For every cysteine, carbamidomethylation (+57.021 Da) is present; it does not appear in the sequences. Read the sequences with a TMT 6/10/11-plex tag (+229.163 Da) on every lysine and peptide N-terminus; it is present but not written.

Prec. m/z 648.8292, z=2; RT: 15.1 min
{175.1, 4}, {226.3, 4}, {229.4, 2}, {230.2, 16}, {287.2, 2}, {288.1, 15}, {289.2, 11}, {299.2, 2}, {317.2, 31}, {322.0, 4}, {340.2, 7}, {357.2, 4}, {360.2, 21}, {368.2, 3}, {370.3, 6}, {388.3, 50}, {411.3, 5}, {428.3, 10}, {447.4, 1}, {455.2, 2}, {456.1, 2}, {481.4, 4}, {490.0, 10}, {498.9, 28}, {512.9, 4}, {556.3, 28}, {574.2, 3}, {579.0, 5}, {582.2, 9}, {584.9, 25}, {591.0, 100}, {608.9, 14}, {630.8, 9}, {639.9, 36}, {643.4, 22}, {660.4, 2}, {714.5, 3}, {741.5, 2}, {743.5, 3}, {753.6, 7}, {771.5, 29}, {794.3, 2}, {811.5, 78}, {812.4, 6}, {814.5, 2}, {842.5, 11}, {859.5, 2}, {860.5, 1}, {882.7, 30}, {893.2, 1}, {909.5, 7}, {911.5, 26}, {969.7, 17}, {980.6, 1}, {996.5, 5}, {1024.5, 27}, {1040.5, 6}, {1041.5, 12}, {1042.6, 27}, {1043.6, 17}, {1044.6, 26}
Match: SAPASQAS[Phospho]LR
Confidence in the match: 99%
Could also be: nothing close
PTMs: phosphorylation on S8
Chemical formula: C48[13C]4H91N15[15N]O20P
Theoretical neutral mass: 1295.6438 Da
Explained intensity: 49%
Bonds covered: 7 of 9
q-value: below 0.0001
Measured neutral mass: 1295.644 Da
Stretches of unproven order: P3-A4, S5-Q6
Fragment ions:
ion	m/z
y1+	175.1
y2+	288.1
y3+	455.2
y6+	741.5
y8+	909.5
b1+	317.2
b2+	388.3
b6+	771.5
b7+	842.5
y3-H3PO4+	357.2
y4-H3PO4+	428.3
y7-H3PO4+	714.5
y7-H2O+	794.3
y8-H3PO4+	811.5
b2-H2O+	370.3
b8-H3PO4+	911.5
b9-H3PO4+	1024.5
a2+	360.2
a7+	814.5
b4+ or y5-H3PO4+	556.3
b5+ or y6-H3PO4+	643.4
prec-H2O++	639.9

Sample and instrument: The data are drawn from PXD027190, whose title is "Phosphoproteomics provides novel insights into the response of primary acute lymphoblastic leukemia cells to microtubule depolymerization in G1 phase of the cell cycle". The sample is from Homo sapiens. Conditions of this sample: strain: ALL-5 primary acute lymphoblastic leukemia cells; material: cells (G1 phase, elutriated); health: acute lymphoblastic leukemia; medium: Iscove's Modified Dulbecco's Medium with supplements; extract: phosphopeptide enriched (TiO2 and Fe-NTA). Enzyme: trypsin. These spectra were measured on Orbitrap Fusion Lumos. The fragment scans are low resolution (about ±0.5 m/z).